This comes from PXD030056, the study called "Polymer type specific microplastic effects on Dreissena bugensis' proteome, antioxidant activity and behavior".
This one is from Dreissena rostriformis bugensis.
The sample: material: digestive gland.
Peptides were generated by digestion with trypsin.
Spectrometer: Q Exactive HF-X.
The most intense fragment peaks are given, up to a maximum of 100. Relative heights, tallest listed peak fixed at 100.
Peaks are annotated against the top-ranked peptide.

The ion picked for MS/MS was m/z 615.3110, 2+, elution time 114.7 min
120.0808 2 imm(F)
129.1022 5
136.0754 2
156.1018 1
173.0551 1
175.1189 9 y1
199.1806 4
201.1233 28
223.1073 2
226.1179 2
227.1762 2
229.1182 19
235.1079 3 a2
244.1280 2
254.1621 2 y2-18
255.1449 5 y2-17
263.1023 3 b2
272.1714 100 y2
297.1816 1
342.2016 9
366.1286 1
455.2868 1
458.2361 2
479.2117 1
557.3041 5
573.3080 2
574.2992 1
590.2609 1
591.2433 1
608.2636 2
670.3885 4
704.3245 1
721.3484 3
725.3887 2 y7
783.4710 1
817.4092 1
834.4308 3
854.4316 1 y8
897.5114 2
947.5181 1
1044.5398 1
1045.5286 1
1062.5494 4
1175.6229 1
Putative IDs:
  DFLEGLAPDPR - 98%
PTMs: none
Mass error: -1.1 ppm
Protein: Phenazine biosynthesis-like domain-containing protein (DPMN_027197, A0A9D4RD88)
Protein positions: 176-186
Residues the ladder does not order: D1-F2, G5-D9